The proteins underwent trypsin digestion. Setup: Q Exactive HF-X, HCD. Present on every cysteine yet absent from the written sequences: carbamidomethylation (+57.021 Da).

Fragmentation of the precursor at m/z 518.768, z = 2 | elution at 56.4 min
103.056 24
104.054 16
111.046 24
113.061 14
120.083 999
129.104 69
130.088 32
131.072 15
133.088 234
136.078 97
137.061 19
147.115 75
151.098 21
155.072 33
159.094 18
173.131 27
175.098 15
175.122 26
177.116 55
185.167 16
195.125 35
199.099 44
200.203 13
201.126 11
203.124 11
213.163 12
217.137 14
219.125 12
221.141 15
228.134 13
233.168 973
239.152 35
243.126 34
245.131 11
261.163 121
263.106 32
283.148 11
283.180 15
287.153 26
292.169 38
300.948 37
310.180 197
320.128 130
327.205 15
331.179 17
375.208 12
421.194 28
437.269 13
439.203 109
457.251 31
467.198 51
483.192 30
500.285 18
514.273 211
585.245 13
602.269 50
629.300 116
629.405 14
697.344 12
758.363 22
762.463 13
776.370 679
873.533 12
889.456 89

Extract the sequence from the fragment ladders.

Precursor (2+) at m/z 518.768: neutral mass 1035.521 Da.

The y-ion series, read from the C-terminus, with a start of 19.018 (water plus a proton):
y1 147.115: +128.097 = K
y2 310.180: +163.065 = Y
y3 457.251: +147.071 = F
y4 514.273: +57.022 = G
y5 629.300: +115.027 = D
y6 776.370: +147.070 = F
y7 889.456: +113.086 = L/I
What remains between the final y ion and the whole peptide (MH+)? 147.07 = F

The matching sequence is FIFDGFYK, which has a calculated mass of 1035.507 Da. These steps cannot tell L from I.

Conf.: 99%
Fragment annotation:
120.083: imm. F
129.104: y1-H2O
130.088: y1-NH3
136.078: imm. Y
147.115: y1
233.168: a2
261.163: b2
263.106: internal FD
292.169: y2-H2O
310.180: y2
320.128: internal FDG
457.251: y3
467.198: internal FDGF
483.192: internal DGFY
514.273: y4
629.300: y5
758.363: y6-H2O
776.370: y6
889.456: y7